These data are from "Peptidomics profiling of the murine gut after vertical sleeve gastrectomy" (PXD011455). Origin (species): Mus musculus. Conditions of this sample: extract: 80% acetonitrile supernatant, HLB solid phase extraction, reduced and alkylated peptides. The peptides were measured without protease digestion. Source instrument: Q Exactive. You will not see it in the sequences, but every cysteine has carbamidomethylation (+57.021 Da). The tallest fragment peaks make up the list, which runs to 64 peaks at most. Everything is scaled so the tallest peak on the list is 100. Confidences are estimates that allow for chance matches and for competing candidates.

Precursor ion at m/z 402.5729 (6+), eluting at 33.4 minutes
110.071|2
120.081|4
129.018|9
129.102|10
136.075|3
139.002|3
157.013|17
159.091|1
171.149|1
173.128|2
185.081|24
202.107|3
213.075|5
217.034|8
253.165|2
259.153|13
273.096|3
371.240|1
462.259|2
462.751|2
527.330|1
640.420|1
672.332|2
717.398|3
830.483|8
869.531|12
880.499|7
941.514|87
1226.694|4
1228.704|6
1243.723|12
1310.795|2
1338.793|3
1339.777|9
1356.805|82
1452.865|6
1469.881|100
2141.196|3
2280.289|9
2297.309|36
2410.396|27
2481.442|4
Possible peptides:
  IRTLREGDLKRLEKRREEL (99%)
Elemental formula: C102H184N36O31 | Precursor mass error: +0.4 ppm | Intensity explained: 72% | Backbone bonds with an ion: 9 of 18 | Source protein: Protein disulfide-isomerase A5 (Pdia5, Q921X9) | Location: 499-517 | Organism: Mus musculus
Ions assigned:
830.483 → y6+
1228.704 → y9+
1356.805 → y10+
1469.881 → y11+
2141.196 → y17+
2297.309 → y18+
371.240 → b3+
640.420 → b5+
941.514 → b8+
1338.793 → b11+
1339.777 → y10-NH3+
1452.865 → y11-NH3+
2280.289 → y18-NH3+
253.165 → b2-NH3+
462.259 → b8-H2O++
462.751 → b8-NH3++
1310.795 → a11+
2410.396 → precursor+
527.330 → int KRLE